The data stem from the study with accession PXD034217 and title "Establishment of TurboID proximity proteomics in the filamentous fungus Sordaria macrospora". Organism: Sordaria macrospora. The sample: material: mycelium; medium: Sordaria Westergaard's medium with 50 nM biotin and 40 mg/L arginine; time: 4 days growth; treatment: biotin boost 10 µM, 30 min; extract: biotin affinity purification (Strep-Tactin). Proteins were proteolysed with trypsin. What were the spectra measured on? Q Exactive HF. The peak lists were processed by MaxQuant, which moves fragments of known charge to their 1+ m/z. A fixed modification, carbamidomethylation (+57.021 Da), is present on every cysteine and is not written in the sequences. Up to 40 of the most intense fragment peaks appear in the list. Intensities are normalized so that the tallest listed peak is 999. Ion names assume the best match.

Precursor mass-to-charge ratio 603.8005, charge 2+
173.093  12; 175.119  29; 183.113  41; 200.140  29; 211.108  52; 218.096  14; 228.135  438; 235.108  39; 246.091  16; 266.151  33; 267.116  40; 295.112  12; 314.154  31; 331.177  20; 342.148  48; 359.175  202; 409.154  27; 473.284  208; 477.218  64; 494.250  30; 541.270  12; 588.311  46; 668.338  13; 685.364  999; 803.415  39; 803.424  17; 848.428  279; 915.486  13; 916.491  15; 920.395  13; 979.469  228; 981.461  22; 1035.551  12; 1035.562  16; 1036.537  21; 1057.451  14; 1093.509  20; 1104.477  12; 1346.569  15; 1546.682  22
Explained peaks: 175.119 -> y1; 473.284 -> y5; 588.311 -> y6; 685.364 -> y7; 848.428 -> y8; 979.469 -> y9; 1093.509 -> y10; 228.135 -> b2; 359.175 -> b3; 668.338 -> y7-NH3; 211.108 -> b2-NH3; 342.148 -> b3-NH3; 200.140 -> a2; 331.177 -> a3; 218.096 -> int(NM-CO); 246.091 -> int(NM); 267.116 -> int(MY-CO); 295.112 -> int(MY); 409.154 -> int(NMY)
Leading candidate: LNMYPDGGIAR
Estimated confidence: very strong
Other candidates: none
Error: +0.1 ppm
Cleavages seen: 7 of 10